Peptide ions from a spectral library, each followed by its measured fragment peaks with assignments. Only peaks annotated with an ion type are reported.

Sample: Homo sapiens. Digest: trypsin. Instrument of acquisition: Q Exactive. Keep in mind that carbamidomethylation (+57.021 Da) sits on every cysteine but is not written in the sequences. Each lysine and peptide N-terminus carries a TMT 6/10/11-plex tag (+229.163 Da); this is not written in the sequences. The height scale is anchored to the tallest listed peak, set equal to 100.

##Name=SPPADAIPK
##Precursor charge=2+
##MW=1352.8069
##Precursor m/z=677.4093
Ion m/z	Rel. Int.	Ion
195.11	1	internal-PP
230.17	72	cleaved tag
266.15	3	internal-PPA
284.12	9	internal-PAD
289.21	19	a1
317.20	32	b1
355.16	14	internal-PADA
376.28	15	y1
381.18	16	internal-PPAD
452.21	15	internal-PPADA
468.25	2	internal-PADAI
473.33	100	y2
565.30	12	internal-PPADAI
582.35	1	b4
586.41	6	y3
657.45	10	y4
668.40	2	precursor-H2O 2+
697.37	20	b5
768.41	16	b6
772.48	4	y5
843.52	2	y6
853.50	4	a7
881.49	10	b7
940.57	4	y7
1037.62	29	y8
Match confidence: almost certain

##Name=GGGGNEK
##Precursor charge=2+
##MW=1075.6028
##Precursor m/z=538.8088
Ion m/z	Rel. Int.	Ion
229.09	2	internal-GGN
230.17	100	cleaved tag
316.22	10	a2
344.21	24	b2
376.28	30	y1
430.26	7	a4
458.26	15	b4
487.31	4	y2-H2O
505.32	12	y2
529.80	3	precursor-H2O 2+
544.30	8	a5
555.27	2	b5-NH3
572.30	16	b5
602.33	4	y3-NH3
619.36	15	y3
673.35	14	a6
684.31	3	b6-NH3
701.34	19	b6
716.38	6	y5-NH3
733.40	19	y5
Match confidence: highly likely